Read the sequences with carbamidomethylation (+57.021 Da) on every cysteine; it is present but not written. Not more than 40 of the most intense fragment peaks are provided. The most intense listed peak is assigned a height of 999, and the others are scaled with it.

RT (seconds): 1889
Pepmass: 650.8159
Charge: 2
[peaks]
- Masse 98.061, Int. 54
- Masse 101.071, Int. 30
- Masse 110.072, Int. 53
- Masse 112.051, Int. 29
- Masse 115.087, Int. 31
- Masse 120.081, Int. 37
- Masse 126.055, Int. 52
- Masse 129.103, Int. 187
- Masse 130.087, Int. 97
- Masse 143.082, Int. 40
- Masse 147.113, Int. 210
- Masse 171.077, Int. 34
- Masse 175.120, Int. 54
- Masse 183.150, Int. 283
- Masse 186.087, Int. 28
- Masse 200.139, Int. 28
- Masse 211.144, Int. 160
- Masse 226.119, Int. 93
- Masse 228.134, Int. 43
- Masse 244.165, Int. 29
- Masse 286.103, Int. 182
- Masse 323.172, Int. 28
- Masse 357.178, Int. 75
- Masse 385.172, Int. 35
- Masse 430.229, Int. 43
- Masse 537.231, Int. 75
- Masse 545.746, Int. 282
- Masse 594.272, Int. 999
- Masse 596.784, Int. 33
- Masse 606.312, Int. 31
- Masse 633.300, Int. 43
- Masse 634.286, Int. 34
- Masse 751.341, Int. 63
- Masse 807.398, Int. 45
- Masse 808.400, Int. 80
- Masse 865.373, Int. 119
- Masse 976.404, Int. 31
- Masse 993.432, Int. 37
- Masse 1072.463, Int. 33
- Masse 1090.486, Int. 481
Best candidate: LPPQNTGM[+31.9898]GPEK
How sure: very likely
Mods: dioxidation on M8 | Error: +3.3 ppm | Matched intensity: 73% | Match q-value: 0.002 | Protein's organism: Caenorhabditis elegans | Measured neutral mass: 1299.617 Da | Order not fixed by the main ion series: N5-M8, G9-E11
Peaks accounted for: 594.272 = y11++, 1090.486 = y10, 183.150 = a2, 545.746 = y10++, 147.113 = y1, 129.103 = y1-H2O, 211.144 = b2, 865.373 = y8, 130.087 = y1-NH3, 226.119 = internal PQ, 537.231 = y10-NH3++, 430.229 = y4, 993.432 = y9, 976.404 = y9-NH3, 101.071 = immonium Q, 323.172 = internal PPQ

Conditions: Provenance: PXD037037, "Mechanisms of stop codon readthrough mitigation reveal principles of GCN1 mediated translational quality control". Species in the dataset: Caenorhabditis elegans and Homo sapiens. The proteins were cleaved with trypsin. Instrument and fragmentation method: Q Exactive HF, HCD.